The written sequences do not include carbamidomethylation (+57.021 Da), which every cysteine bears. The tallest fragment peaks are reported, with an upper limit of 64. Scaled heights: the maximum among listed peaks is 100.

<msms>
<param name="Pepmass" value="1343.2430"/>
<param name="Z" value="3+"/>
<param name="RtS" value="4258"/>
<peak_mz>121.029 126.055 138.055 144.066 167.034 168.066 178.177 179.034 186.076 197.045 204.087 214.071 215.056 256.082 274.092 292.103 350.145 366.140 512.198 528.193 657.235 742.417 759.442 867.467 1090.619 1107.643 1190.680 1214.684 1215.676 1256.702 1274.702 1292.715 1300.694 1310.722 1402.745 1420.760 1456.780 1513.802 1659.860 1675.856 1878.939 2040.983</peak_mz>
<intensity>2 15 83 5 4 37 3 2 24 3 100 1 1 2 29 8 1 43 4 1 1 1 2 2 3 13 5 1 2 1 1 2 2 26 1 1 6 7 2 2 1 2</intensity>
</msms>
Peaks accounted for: no assignments
ID: none found
Observed mass: 4026.707 Da

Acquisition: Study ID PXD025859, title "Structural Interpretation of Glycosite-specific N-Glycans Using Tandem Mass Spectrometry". The study develops StrucGP, an algorithm for interpreting site-specific N-glycan structures on intact glycopeptides from tandem mass spectra. Intact glycopeptides from mouse brain, Drosophila cells and a mixture of four standard glycoproteins were analysed, using different combinations of desalting and enrichment columns and exoglycosidase digestions (sialidase, fucosidase, hexosaminidase, galactosidase) to validate the structure assignments. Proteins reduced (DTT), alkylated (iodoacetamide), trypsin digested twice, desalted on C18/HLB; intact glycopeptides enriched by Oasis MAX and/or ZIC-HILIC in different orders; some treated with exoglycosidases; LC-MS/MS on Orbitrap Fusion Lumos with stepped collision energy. Protease used: trypsin. Recorded with HCD fragmentation (instrument: Orbitrap Fusion Lumos).